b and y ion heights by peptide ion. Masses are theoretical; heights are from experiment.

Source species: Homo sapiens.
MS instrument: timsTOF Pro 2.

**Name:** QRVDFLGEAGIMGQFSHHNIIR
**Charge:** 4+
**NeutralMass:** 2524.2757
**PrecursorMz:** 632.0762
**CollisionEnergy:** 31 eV
380.211 29 b6 2+
395.228 85 y6 2+
408.722 19 b7 2+
499.262 20 b4
508.762 56 b9 2+
604.818 54 y10 2+
646.331 45 b5
652.389 100 y5
670.338 51 y11 2+
755.391 39 y13 2+
759.415 9 b6
789.448 9 y6
790.909 32 y14 2+
816.436 18 b7
945.479 12 b8
1023.548 49 y8
1073.537 40 b10

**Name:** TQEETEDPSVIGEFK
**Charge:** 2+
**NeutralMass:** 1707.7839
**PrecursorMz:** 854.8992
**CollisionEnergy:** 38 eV
230.114 31 b2
294.181 88 y2
359.156 60 b3
423.224 40 y3
480.245 83 y4
488.199 76 b4
589.246 57 b5
593.329 42 y5
692.398 43 y6
718.289 30 b6
779.430 41 y7
833.316 30 b7
876.483 100 y8
991.509 31 y9
1017.401 59 b9
1116.469 31 b10
1120.552 31 y10
1221.600 12 y11
1229.553 17 b11
1286.575 27 b12
1350.642 48 y12
1479.685 14 y13

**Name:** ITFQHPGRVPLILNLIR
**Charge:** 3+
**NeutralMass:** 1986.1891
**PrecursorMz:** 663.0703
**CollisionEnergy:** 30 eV
469.254 69 b8 2+
518.788 61 b9 2+
627.325 33 b5
628.414 38 y5
680.943 99 y12 2+
736.940 33 b13 2+
749.472 31 y13 2+
813.502 44 y14 2+
937.560 74 y16 2+
951.635 100 y8
1133.621 14 b10

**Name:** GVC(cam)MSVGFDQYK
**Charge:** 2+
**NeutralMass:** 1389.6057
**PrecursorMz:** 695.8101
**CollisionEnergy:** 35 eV
310.176 100 y2
317.128 21 b3
553.262 37 y4
700.330 37 y5
757.352 96 y6
856.420 74 y7
943.452 47 y8
1074.492 95 y9
1234.523 72 y10

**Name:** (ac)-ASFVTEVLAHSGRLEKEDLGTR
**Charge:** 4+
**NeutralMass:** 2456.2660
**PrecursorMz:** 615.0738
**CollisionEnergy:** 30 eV
348.155 47 b3
409.722 74 y7 2+
446.272 62 y4
561.299 66 y5
637.347 100 y11 2+
680.863 62 y12 2+
749.392 49 y13 2+
784.911 68 y14 2+
841.453 37 y15 2+
890.987 15 y16 2+
955.508 31 y17 2+
1006.032 56 y18 2+

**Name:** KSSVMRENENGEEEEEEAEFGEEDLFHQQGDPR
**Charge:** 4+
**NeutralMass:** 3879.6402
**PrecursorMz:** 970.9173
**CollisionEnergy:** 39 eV
272.172 100 y2
444.220 69 y4
466.735 52 b8 2+
588.277 91 b10 2+
874.873 14 b15 2+
1061.504 45 b9
1131.483 29 y19 2+
1177.490 34 b20 2+

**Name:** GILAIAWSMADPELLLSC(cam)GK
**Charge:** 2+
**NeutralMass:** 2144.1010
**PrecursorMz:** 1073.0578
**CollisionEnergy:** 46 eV
284.197 80 b3
355.234 59 b4
451.197 25 y4
468.318 36 b5
539.355 13 b6
564.281 60 y5
677.365 64 y6
790.449 25 y7
1014.544 43 b10
1016.544 55 y9
1131.571 48 y10
1202.609 100 y11
1333.649 51 y12
1420.681 70 y13
1606.760 14 y14
1677.797 31 y15

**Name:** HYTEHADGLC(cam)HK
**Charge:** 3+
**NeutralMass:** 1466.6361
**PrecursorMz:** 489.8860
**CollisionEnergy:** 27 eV
334.643 81 b5 2+
469.219 91 y8 2+
531.220 100 b4
584.264 41 y10 2+
614.308 72 y5
668.279 19 b5
800.372 19 y7
1024.448 22 b9

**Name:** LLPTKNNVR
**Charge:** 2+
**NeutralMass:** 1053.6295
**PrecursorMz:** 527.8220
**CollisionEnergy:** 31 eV
388.230 38 y3
502.273 100 y4
630.368 80 y5
731.416 66 y6
828.469 52 y7
941.553 28 y8

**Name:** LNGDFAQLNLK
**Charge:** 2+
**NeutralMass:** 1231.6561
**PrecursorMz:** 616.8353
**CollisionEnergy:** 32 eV
374.240 32 y3
487.324 100 y4
686.420 32 y6
948.515 42 y8
1119.579 39 y10

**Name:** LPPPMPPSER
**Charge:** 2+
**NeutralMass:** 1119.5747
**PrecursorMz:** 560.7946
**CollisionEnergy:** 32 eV
211.144 69 b2
308.197 13 b3
488.246 55 y4
536.290 34 b5
585.299 79 y5
716.340 18 y6
813.392 38 y7
910.445 100 y8
1007.498 9 y9

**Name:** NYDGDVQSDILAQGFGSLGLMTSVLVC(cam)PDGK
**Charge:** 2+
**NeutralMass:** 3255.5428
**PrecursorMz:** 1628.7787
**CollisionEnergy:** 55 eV
576.245 100 y5
675.313 21 y6
788.397 60 y7
1107.459 21 b10
1206.586 21 y11